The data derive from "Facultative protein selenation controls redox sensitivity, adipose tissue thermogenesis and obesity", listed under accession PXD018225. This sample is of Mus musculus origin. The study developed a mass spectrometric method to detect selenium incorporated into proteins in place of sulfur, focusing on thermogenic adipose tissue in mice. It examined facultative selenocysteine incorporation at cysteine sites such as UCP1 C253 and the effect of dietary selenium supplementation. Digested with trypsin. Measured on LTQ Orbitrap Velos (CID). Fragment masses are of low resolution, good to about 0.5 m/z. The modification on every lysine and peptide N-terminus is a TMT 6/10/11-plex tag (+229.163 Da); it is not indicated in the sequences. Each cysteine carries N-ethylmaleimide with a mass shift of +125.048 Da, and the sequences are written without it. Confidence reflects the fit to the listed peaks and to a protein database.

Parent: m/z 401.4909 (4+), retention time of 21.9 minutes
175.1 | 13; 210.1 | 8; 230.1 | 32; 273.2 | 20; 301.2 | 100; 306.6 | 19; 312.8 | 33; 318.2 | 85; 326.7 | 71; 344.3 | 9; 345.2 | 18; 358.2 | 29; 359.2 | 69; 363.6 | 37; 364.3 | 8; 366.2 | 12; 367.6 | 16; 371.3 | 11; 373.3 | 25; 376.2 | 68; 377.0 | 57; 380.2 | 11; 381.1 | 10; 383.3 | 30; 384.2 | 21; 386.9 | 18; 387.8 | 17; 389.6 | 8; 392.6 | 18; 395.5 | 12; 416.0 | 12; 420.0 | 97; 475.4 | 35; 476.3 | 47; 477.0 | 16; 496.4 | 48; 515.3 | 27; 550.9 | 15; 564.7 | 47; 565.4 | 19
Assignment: N[+0.9840]GLHLPEHVK
Assignment confidence: high
Not ruled out: nothing close
Modified residues: deamidation on N1; Theoretical neutral mass: 1601.9295 Da; Cleavages seen: 7 of 9; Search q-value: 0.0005; Organism: Mus musculus; Measured neutral mass: 1601.934 Da; Order taken from the database: G2-L3, P6-E7
Peaks accounted for: y1 +K (376.2); y2 +V (475.4); y5 2+ +PEH (420.0); y6 2+ +L (476.3); b1 +N[+0.9840] (345.2); b3 +GL (515.3); b4 2+ +H (326.7); b5 2+ +L (383.3); b7 2+ +PE (496.4); b8 2+ +H (564.7)